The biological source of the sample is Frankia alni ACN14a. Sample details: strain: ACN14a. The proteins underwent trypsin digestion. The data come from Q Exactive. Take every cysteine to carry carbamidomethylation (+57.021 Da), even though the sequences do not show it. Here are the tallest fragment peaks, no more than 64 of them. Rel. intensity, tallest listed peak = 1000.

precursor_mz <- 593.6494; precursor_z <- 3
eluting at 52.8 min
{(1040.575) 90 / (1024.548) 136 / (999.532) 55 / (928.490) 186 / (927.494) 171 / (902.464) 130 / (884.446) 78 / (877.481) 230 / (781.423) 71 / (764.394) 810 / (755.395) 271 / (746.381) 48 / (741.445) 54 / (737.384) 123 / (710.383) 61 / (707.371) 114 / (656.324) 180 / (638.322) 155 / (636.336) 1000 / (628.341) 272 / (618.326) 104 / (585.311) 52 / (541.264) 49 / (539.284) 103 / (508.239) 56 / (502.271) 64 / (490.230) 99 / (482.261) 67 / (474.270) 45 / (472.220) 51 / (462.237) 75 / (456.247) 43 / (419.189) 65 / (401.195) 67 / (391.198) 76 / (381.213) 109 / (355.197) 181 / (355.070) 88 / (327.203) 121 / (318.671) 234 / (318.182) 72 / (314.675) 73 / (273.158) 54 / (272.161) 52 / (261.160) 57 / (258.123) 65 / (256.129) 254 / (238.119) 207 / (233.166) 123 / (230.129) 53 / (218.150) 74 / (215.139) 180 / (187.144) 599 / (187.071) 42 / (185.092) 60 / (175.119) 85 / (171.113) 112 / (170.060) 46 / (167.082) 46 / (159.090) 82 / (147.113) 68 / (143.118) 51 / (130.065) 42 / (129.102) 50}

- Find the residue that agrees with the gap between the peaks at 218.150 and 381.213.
  The difference is 163.063, which corresponds to tyrosine (Y), residue mass 163.063.

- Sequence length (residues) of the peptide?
  The peptide has 18 residues.

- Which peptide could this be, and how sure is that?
  TLGEPSAVFLGAPGTYAK
Conf.: near certain, 99%
Other candidates: none in contention

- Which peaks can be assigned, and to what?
  147.113 = y1 | 218.150 = y2 | 381.213 = y3 | 482.261 = y4 | 539.284 = y5 | 636.336 = y6 | 318.671 = y6++ | 707.371 = y7 | 764.394 = y8 | 877.481 = y9 | 1024.548 = y10 | 215.139 = b2 | 272.161 = b3 | 656.324 = b7 | 755.395 = b8 | 902.464 = b9 | 129.102 = y1-H2O | 618.326 = y6-H2O | 746.381 = y8-H2O | 737.384 = b8-H2O | 884.446 = b9-H2O | 187.144 = a2 | 143.118 = LG-CO internal | 167.082 = PS-H2O internal | 171.113 = LG internal | 185.092 = PS internal | 187.071 = GE internal | 233.166 = FL-CO internal | 238.119 = PSA-H2O internal | 256.129 = PSA internal | 261.160 = FL internal | 318.182 = AVF internal | 355.197 = PSAV internal | 490.230 = PGTYA internal
Probably mixed in: WAFASYVVSR (2+, m/z 593.31): 175.119 = y1 | 258.123 = b2 | 710.383 = y6 | 781.423 = y7 | 928.490 = y8 | 999.532 = y9